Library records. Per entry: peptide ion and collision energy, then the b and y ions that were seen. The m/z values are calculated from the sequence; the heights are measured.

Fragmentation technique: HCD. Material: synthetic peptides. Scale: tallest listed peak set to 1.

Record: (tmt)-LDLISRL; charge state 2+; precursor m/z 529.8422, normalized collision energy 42
productMz:132.102 | ab:0.07 | ion:y1
productMz:288.203 | ab:0.05 | ion:y2
productMz:343.254 | ab:0.16 | ion:b1
productMz:375.235 | ab:0.08 | ion:y3
productMz:458.281 | ab:1.00 | ion:b2
productMz:464.295 | ab:0.18 | ion:b6^2+
productMz:488.319 | ab:0.38 | ion:y4
productMz:571.365 | ab:0.81 | ion:b3
productMz:601.403 | ab:0.45 | ion:y5
productMz:684.449 | ab:0.30 | ion:b4
productMz:716.430 | ab:0.16 | ion:y6
productMz:771.481 | ab:0.13 | ion:b5

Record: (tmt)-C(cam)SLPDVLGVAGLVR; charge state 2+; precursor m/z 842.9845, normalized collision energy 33
productMz:175.119 | ab:0.64 | ion:y1
productMz:274.187 | ab:0.07 | ion:y2
productMz:387.271 | ab:0.02 | ion:y3
productMz:390.201 | ab:0.68 | ion:b1
productMz:444.293 | ab:0.08 | ion:y4
productMz:477.233 | ab:0.80 | ion:b2
productMz:515.330 | ab:0.11 | ion:y5
productMz:590.317 | ab:1.00 | ion:b3
productMz:614.398 | ab:0.03 | ion:y6
productMz:671.420 | ab:0.14 | ion:y7
productMz:784.504 | ab:0.09 | ion:y8
productMz:802.397 | ab:0.54 | ion:b5
productMz:883.572 | ab:0.50 | ion:y9
productMz:901.465 | ab:0.12 | ion:b6
productMz:998.599 | ab:0.03 | ion:y10
productMz:1014.549 | ab:0.08 | ion:b7
productMz:1071.571 | ab:0.08 | ion:b8
productMz:1095.652 | ab:0.51 | ion:y11
productMz:1170.639 | ab:0.05 | ion:b9
productMz:1208.736 | ab:0.06 | ion:y12
productMz:1241.676 | ab:0.02 | ion:b10
productMz:1295.768 | ab:0.11 | ion:y13
productMz:1298.698 | ab:0.02 | ion:b11
productMz:1411.782 | ab:0.01 | ion:b12
productMz:1510.850 | ab:0.02 | ion:b13

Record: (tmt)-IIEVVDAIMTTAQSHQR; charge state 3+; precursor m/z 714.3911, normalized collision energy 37
productMz:175.119 | ab:0.14 | ion:y1
productMz:303.178 | ab:0.08 | ion:y2
productMz:328.167 | ab:0.02 | ion:y5^2+
productMz:343.254 | ab:0.12 | ion:b1
productMz:363.686 | ab:0.05 | ion:y6^2+
productMz:414.210 | ab:0.05 | ion:y7^2+
productMz:440.236 | ab:0.10 | ion:y3
productMz:456.338 | ab:0.13 | ion:b2
productMz:464.733 | ab:0.06 | ion:y8^2+
productMz:527.268 | ab:0.21 | ion:y4
productMz:530.254 | ab:0.05 | ion:y9^2+
productMz:585.381 | ab:0.64 | ion:b3
productMz:655.327 | ab:0.21 | ion:y5
productMz:684.449 | ab:1.00 | ion:b4
productMz:726.364 | ab:0.36 | ion:y6
productMz:783.518 | ab:0.19 | ion:b5
productMz:827.412 | ab:0.42 | ion:y7
productMz:898.545 | ab:0.87 | ion:b6
productMz:928.460 | ab:0.68 | ion:y8
productMz:969.582 | ab:0.96 | ion:b7
productMz:1059.500 | ab:0.67 | ion:y9
productMz:1082.666 | ab:0.21 | ion:b8
productMz:1172.584 | ab:0.11 | ion:y10
productMz:1358.648 | ab:0.04 | ion:y12
productMz:1457.717 | ab:0.02 | ion:y13

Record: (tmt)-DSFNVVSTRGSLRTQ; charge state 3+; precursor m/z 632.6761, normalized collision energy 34
productMz:147.076 | ab:0.38 | ion:y1
productMz:248.124 | ab:0.20 | ion:y2
productMz:345.197 | ab:0.50 | ion:b1
productMz:404.225 | ab:0.07 | ion:y3
productMz:409.236 | ab:0.04 | ion:y7^2+
productMz:432.229 | ab:0.22 | ion:b2
productMz:459.759 | ab:0.08 | ion:y8^2+
productMz:503.275 | ab:0.07 | ion:y9^2+
productMz:517.309 | ab:0.04 | ion:y4
productMz:552.810 | ab:0.04 | ion:y10^2+
productMz:579.298 | ab:0.34 | ion:b3
productMz:602.344 | ab:0.09 | ion:y11^2+
productMz:604.341 | ab:0.28 | ion:y5
productMz:618.333 | ab:0.77 | ion:b9^2+
productMz:646.843 | ab:0.03 | ion:b10^2+
productMz:659.365 | ab:0.08 | ion:y12^2+
productMz:661.363 | ab:0.39 | ion:y6
productMz:690.359 | ab:0.12 | ion:b11^2+
productMz:693.341 | ab:1.00 | ion:b4
productMz:732.900 | ab:0.14 | ion:y13^2+
productMz:746.901 | ab:0.14 | ion:b12^2+
productMz:776.416 | ab:0.51 | ion:y14^2+
productMz:792.409 | ab:0.55 | ion:b5
productMz:824.952 | ab:0.04 | ion:b13^2+
productMz:891.477 | ab:0.12 | ion:b6

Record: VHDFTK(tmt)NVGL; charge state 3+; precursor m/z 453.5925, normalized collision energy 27
productMz:132.102 | ab:0.25 | ion:y1
productMz:189.123 | ab:0.36 | ion:y2
productMz:237.135 | ab:0.19 | ion:b2
productMz:288.192 | ab:0.04 | ion:y3
productMz:352.162 | ab:0.07 | ion:b3
productMz:479.271 | ab:0.30 | ion:b6^2+
productMz:499.230 | ab:0.03 | ion:b4
productMz:536.293 | ab:1.00 | ion:b7^2+
productMz:585.827 | ab:0.42 | ion:b8^2+
productMz:614.338 | ab:0.27 | ion:b9^2+

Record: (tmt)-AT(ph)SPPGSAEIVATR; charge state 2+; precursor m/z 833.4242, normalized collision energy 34
productMz:175.119 | ab:0.33 | ion:y1
productMz:301.207 | ab:0.38 | ion:b1
productMz:347.204 | ab:0.09 | ion:y3
productMz:446.272 | ab:0.08 | ion:y4
productMz:482.221 | ab:0.18 | ion:b2
productMz:549.301 | ab:0.21 | ion:y11^2+
productMz:559.356 | ab:0.18 | ion:y5
productMz:569.253 | ab:0.12 | ion:b3
productMz:759.436 | ab:0.08 | ion:y7
productMz:1000.542 | ab:0.27 | ion:y10
productMz:1097.595 | ab:1.00 | ion:y11
productMz:1107.492 | ab:0.07 | ion:b9
productMz:1184.627 | ab:0.80 | ion:y12

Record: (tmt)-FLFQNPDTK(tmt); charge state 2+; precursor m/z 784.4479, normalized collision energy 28
productMz:376.276 | ab:0.16 | ion:y1
productMz:377.239 | ab:0.42 | ion:b1
productMz:477.323 | ab:1.00 | ion:y2
productMz:490.323 | ab:0.42 | ion:b2
productMz:637.391 | ab:0.26 | ion:b3
productMz:689.403 | ab:0.58 | ion:y4
productMz:765.450 | ab:0.32 | ion:b4
productMz:803.446 | ab:0.26 | ion:y5
productMz:879.493 | ab:0.37 | ion:b5
productMz:931.505 | ab:0.16 | ion:y6
productMz:1078.573 | ab:0.16 | ion:y7
productMz:1091.572 | ab:0.26 | ion:b7
productMz:1191.657 | ab:0.11 | ion:y8
productMz:1192.620 | ab:0.05 | ion:b8